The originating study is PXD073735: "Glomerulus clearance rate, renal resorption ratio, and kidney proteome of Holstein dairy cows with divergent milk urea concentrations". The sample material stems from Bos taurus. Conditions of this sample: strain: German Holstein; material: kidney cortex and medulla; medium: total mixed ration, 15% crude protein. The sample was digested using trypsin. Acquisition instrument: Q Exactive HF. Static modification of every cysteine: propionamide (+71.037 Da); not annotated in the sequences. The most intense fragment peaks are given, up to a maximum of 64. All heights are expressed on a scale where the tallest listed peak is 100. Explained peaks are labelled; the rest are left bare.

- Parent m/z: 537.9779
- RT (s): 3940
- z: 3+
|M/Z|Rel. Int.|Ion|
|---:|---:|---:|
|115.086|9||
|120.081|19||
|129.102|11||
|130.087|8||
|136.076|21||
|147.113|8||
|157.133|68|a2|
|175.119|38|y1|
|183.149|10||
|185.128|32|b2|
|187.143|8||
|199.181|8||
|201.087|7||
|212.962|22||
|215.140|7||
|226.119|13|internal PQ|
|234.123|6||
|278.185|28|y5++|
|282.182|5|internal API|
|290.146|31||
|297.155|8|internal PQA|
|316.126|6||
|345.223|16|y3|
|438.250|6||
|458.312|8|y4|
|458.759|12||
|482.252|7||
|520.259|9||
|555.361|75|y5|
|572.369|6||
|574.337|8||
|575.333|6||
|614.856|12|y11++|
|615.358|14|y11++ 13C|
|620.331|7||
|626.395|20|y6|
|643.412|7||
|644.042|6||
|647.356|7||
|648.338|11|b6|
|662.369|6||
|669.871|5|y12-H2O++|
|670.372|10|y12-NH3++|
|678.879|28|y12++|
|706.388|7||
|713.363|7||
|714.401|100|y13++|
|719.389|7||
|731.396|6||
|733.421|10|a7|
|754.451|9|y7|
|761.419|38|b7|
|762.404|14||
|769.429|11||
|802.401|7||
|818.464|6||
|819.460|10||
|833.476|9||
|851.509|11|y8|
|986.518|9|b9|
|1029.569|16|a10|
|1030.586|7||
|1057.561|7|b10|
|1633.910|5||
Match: ALAQEILPQAPIAVR with a sodium ion in place of a proton (+21.982 Da); the site is not settled, 0.90
From protein: Enoyl-CoA hydratase domain-containing protein 2, mitochondrial (ECHDC2, Q2TBT3)
Location: 230-244
Species: Bos taurus
Measured neutral mass: 1610.912 Da